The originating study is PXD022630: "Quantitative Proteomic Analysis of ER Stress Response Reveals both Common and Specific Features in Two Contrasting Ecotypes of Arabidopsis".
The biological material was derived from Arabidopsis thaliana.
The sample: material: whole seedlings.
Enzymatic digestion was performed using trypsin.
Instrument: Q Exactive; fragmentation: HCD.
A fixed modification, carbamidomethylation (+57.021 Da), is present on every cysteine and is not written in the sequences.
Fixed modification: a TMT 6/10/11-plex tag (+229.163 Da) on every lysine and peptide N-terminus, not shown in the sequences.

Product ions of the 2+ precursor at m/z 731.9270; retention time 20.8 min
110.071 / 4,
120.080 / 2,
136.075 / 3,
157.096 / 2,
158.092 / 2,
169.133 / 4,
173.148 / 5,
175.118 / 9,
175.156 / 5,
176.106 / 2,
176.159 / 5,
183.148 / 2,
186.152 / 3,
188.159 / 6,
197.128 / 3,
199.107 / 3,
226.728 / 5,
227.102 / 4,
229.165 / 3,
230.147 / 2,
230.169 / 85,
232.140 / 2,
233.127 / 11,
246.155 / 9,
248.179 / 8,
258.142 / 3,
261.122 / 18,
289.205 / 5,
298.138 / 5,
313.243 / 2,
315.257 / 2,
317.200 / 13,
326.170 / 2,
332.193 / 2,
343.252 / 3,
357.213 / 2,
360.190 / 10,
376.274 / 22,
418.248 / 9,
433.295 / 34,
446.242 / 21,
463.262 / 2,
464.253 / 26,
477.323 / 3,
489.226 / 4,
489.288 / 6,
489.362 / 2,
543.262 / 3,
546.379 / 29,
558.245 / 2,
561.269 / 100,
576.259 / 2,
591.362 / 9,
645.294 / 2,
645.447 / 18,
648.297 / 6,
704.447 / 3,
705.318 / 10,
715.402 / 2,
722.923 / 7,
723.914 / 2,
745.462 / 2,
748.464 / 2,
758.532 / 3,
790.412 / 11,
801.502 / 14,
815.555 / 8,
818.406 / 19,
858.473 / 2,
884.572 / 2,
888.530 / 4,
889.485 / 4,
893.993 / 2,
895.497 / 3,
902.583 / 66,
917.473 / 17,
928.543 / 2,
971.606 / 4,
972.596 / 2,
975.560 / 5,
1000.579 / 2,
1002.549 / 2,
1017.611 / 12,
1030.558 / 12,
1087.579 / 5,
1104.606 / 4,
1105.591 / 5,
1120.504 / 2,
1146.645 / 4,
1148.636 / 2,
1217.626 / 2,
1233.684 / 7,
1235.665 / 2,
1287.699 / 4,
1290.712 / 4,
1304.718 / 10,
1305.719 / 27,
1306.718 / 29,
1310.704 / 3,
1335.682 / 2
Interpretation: SEN[+0.9840]SGIVLGK (prob. 99%)
PTMs: deamidation on N3
Elemental formula: C58[13C]8H113N13[15N]2O21
Monoisotopic mass: 1461.8445 Da
Precursor mass error: -3.4 ppm
Bond coverage: 9 of 9
What each peak is: 230.169 cleaved tag; 258.142 internal-SGI; 289.205 a1; 317.200 b1; 357.213 internal-SGIV; 376.274 y1; 418.248 a2; 433.295 y2; 446.242 b2; 543.262 b3-H2O; 546.379 y3; 561.269 b3; 645.447 y4; 648.297 b4; 705.318 b5; 722.923 precursor-H2O++; 758.532 y5; 790.412 a6; 815.555 y6; 818.406 b6; 884.572 y7-H2O; 889.485 a7; 902.583 y7; 917.473 b7; 1000.579 y8-NH3; 1002.549 a8; 1017.611 y8; 1030.558 b8; 1087.579 b9; 1146.645 y9